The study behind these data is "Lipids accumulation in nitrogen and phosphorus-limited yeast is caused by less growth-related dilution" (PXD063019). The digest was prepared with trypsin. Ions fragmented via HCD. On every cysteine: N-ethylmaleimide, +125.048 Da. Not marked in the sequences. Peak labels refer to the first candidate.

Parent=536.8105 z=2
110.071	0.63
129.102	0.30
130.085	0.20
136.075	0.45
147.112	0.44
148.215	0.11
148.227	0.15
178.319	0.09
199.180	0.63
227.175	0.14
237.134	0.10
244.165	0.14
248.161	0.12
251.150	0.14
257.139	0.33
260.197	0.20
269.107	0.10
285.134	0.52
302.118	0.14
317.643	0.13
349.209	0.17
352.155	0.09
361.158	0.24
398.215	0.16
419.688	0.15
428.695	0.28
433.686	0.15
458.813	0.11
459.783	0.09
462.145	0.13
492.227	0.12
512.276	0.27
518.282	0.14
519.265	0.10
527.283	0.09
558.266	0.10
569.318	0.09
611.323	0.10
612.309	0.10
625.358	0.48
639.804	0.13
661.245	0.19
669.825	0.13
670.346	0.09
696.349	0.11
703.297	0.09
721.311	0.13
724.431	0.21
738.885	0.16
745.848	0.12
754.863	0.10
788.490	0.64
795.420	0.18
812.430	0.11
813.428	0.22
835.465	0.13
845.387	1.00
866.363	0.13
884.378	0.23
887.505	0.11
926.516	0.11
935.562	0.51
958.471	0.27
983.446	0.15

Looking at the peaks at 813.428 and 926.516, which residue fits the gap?
gap=113.088; residue=leucine or isoleucine (L/I); residue mass=113.084

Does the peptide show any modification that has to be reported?
No reportable modification.

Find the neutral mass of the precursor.
1071.606 Da, obtained as 2 × (m/z − 1.00728).

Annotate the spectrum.
y1 +K 147.112, y2 +L 260.197, y7 788.490, y8 +F 935.562, b2 +HF 285.134, b3 +I 398.215, b7 813.428, b8 +L 926.516, y1-H2O 129.102, y1-NH3 130.085, b6-H2O 696.349, b7-H2O 795.420, a2 257.139, H immonium 110.071

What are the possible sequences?
HFIQTSVLK, very strong, 99%
Apparently also in the isolation window: MHLHDSYVLYTTK (3+, m/z 536.60): y2 248.161, b2 269.107, y3 349.209, y4 512.276, y5 625.358, b6 721.311, b7 884.378, b8 983.446